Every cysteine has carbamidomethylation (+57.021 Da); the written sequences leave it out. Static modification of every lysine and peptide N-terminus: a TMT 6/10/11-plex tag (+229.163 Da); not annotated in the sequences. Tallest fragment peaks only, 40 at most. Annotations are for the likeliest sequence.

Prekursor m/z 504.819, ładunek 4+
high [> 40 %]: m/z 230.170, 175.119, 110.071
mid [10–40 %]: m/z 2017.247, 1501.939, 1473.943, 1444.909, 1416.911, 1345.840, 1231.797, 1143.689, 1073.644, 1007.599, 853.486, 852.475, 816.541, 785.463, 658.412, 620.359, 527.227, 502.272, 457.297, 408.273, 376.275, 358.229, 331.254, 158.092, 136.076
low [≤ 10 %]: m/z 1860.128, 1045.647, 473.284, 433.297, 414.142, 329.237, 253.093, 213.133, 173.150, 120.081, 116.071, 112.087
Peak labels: {"R-NH3 immonium": 112.087, "y1-NH3": 158.092, "y1": 175.119, "cleaved tag": 230.170, "y4": 473.284, "y7": 785.463, "b5": 1231.797, "b6": 1345.840, "a7": 1416.911, "b7": 1444.909}
Best match: TKKADNVVNIAR
Match probability: 90%
PTMs: only the fixed ones | Matched intensity: 39% | Bond coverage: 5 of 11 | Protein match: Nuclear pore complex protein Nup205 (NUP205, Q92621) | Order not shown by the fragments: T1-D5, N9-A11

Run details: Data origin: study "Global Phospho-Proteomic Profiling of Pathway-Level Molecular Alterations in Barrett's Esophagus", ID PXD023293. In terms of species, the sample is from Homo sapiens. The sample: material: esophageal biopsy; multiplexed: Barrett's esophagus, paired adjacent normal and non-Barrett's control biopsies. Cleavage enzyme: trypsin. Instrument = Q Exactive HF-X. Charge deconvolution was applied to those fragments whose charge was readable.